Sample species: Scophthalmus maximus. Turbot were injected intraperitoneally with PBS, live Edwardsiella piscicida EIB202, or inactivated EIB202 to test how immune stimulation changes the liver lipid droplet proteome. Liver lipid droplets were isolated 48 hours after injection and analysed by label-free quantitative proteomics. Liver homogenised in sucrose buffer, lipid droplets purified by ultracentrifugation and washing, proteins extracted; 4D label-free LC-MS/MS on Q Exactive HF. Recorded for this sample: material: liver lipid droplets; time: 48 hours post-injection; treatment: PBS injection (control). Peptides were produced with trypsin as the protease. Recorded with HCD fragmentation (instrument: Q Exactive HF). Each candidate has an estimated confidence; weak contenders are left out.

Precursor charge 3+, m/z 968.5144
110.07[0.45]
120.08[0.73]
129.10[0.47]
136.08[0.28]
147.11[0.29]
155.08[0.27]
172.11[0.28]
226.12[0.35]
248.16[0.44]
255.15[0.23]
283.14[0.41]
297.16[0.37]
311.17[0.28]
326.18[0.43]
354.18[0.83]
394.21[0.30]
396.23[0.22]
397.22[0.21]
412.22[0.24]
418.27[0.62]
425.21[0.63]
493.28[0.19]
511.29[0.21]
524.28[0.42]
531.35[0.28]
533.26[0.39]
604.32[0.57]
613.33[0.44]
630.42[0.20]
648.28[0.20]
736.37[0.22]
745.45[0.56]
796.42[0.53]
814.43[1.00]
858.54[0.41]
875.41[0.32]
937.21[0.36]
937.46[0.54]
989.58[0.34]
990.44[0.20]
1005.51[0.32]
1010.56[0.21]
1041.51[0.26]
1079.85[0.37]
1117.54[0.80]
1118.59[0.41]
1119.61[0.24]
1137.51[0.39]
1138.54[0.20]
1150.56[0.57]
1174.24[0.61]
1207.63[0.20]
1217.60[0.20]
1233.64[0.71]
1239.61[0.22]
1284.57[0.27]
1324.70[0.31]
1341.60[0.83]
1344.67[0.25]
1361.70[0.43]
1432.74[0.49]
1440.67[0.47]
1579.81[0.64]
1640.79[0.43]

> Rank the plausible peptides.
EKLEQSVPVNTVFAQDEMIDVIGITK [0.90]

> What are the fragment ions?
y1 147.11
y2 248.16
y4 418.27
y5 531.35
y6 630.42
y7 745.45
y9 989.58
y11 1233.64
y12 1361.70
y13 1432.74
y14 1579.81
b7 814.43
b9 1010.56
b11++ 613.33
b12 1324.70
y1-H2O 129.10
y12-NH3 1344.67
b7-H2O 796.42
b11-H2O 1207.63
b11-H2O++ 604.32
internal-PVN 311.17
internal-QSVP 412.22
internal-PVNTV 511.29
imm F 120.08

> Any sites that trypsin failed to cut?
Missed after K2; count 1.

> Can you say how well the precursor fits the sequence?
With a calculated m/z of 968.5072, the error comes to +7.4 ppm.

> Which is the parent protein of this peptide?
Large ribosomal subunit protein uL3 (rpl3, A0A8D3ASZ9), residues 212 to 237; number of other genes with the same peptide: 1.

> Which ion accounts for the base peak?
That peak, m/z 814.43, is b7: the first 7 residues (EKLEQSV), charge 1+.